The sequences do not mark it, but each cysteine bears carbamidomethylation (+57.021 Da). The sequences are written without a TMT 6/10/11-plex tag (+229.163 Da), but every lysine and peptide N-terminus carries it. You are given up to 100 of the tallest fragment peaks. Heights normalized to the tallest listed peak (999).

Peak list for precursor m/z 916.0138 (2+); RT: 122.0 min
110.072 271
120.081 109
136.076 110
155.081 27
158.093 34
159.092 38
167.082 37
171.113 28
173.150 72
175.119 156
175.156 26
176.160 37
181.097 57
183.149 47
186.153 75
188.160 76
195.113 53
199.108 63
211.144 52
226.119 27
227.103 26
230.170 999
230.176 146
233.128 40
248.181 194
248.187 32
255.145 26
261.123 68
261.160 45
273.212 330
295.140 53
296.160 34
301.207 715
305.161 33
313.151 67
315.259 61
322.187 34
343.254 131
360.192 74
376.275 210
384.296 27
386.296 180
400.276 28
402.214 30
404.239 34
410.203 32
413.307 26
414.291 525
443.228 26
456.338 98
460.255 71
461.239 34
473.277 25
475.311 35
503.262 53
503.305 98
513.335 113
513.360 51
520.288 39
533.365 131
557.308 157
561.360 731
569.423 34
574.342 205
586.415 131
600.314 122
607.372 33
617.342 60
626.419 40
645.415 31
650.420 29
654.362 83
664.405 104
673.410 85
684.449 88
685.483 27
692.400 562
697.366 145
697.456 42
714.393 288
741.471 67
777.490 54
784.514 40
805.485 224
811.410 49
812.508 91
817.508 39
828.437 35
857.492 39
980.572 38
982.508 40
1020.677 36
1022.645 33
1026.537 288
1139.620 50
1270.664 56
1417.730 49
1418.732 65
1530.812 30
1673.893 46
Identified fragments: y1 = 175.119; y2 = 322.187; y4 = 520.288; y5 = 617.342; y6 = 714.393; y7 = 828.437; y9 = 1026.537; y10 = 1139.620; y11 = 1270.664; y12 = 1417.730; y13 = 1530.812; b1 = 301.207; b2 = 414.291; b3 = 561.360; b4 = 692.400; b5 = 805.485; y1-NH3 = 158.093; y2-NH3 = 305.161; y4-NH3 = 503.262; y5-NH3 = 600.314; y6-NH3 = 697.366; y7-NH3 = 811.410; a1 = 273.212; a2 = 386.296; a3 = 533.365; a4 = 664.405; a5 = 777.490; internal PT-CO = 171.113; internal PT-H2O = 181.097; internal IP-CO = 183.149; internal PP = 195.113; internal PT = 199.108; internal IP = 211.144; internal IF = 261.160; internal PTN-H2O = 295.140; internal PPT = 296.160; internal PTN = 313.151; internal PTNP = 410.203; internal PPTF = 443.228; imm(F) = 120.081; cleaved tag = 230.170; y12+i = 1418.732
Top candidate: AIFMIPTNPPPTFR
P(correct): 0.99
Formula: C84[13C]4H136N19[15N]O20S
Theoretical neutral mass: 1830.0065 Da
Precursor error: +3.6 ppm
Intensity explained: 63%
Backbone bonds with an ion: 11 of 13
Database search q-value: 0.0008
Precursor neutral mass: 1830.013 Da
Residues the ladder does not order: P6-T7, P11-T12

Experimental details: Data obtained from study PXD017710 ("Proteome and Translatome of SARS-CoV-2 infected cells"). Origin (species): Homo sapiens. Experimental condition: run type: fraction series; material: cells; fraction: 8. Proteins were proteolysed with trypsin. Setup: Q Exactive HF, HCD.